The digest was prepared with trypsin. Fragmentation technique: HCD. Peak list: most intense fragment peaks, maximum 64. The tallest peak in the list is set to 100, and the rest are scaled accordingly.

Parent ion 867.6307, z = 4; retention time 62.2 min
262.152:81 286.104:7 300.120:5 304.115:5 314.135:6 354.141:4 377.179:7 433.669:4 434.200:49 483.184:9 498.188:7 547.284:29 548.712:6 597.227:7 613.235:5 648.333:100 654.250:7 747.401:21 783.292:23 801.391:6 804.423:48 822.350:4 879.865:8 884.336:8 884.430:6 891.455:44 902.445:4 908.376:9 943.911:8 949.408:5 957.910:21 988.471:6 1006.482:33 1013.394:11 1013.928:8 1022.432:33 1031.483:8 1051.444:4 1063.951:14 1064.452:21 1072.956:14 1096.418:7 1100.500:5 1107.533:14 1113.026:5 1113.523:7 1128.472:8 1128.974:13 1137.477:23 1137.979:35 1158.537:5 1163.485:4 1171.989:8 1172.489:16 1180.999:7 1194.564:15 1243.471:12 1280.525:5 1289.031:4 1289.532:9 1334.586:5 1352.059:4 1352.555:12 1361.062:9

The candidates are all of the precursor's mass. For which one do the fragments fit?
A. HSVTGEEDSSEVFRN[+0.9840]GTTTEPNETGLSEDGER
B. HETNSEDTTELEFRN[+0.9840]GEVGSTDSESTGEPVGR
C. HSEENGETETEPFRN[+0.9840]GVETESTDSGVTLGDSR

C

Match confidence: high, 98%
Fragment annotation:
mz,ion
262.152,y2
377.179,y3
434.200,y4
547.284,y5
648.333,y6
747.401,y7
804.423,y8
891.455,y9
1006.482,y10
1107.533,y11
1194.564,y12
1113.026,y21^2+
354.141,b3
483.184,b4
597.227,b5
654.250,b6
783.292,b7
884.336,b8
1243.471,b11
822.350,b14^2+
879.865,b15^2+
908.376,b16^2+
957.910,b17^2+
1022.432,b18^2+
1072.956,b19^2+
1137.477,b20^2+
1180.999,b21^2+
1289.031,b23^2+
1361.062,b25^2+
988.471,y10-18
433.669,b8-18^2+
498.188,b9-18^2+
1096.418,b10-18
548.712,b10-18^2+
613.235,b11-18^2+
1013.928,b18-17^2+
1063.951,b19-18^2+
1064.452,b19-17^2+
1128.472,b20-18^2+
1128.974,b20-17^2+
1171.989,b21-18^2+
1172.489,b21-17^2+
1280.525,b23-17^2+
1352.059,b25-18^2+
1352.555,b25-17^2+
286.104,int(STD-18)
304.115,int(STD)
1113.523,y21^2+ isotope
1137.979,b20^2+ isotope
1289.532,b23^2+ isotope